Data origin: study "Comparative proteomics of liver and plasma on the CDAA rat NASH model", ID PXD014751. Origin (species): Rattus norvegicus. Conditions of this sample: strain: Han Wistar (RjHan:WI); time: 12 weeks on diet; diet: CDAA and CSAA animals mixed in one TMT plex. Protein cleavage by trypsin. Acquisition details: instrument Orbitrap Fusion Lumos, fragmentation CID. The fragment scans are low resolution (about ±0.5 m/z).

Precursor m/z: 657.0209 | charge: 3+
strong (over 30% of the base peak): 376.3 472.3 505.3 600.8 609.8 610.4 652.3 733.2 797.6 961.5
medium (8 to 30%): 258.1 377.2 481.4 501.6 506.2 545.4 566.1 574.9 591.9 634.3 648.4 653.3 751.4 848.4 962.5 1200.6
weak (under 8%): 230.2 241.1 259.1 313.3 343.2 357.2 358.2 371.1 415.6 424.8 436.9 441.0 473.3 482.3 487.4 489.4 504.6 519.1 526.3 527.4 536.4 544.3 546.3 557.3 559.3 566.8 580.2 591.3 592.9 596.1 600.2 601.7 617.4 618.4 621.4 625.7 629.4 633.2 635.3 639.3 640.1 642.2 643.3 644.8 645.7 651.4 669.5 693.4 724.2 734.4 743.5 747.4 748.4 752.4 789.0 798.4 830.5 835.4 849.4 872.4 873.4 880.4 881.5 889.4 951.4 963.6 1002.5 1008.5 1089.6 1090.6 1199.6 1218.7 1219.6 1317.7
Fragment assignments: 376.3: y1, 505.3: y2, 652.3: y3, 751.4: y4, 880.4: y5, 1008.5: y6, 489.4: b3, 618.4: b4, 747.4: b5, 848.4: b6, 961.5: b7, 481.4: b7^2, 1089.6: b8, 545.4: b8^2, 1218.7: b9, 609.8: b9^2, 1317.7: b10, 733.2: b11^2, 797.6: b12^2, 634.3: y3-H2O, 472.3: b7-H2O^2, 1200.6: b9-H2O, 600.8: b9-H2O^2, 377.2: y1 13C, 506.2: y2 13C, 653.3: y3 13C, 748.4: b5 13C, 752.4: y4 13C, 849.4: b6 13C, 881.5: y5 13C, 962.5: b7 13C, 1090.6: b8 13C, 1219.6: b9 13C
First choice: [+229.1629]-SATEETLQEVFEK[+229.1629], 99%
PTMs: a TMT 6/10/11-plex tag on the N-terminus and a TMT 6/10/11-plex tag on K13; Formula: C81[13C]8H143N17[15N]2O30; Mass error: -2.5 ppm; Bonds covered: 10 of 12; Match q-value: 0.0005; Observed mass: 1968.041 Da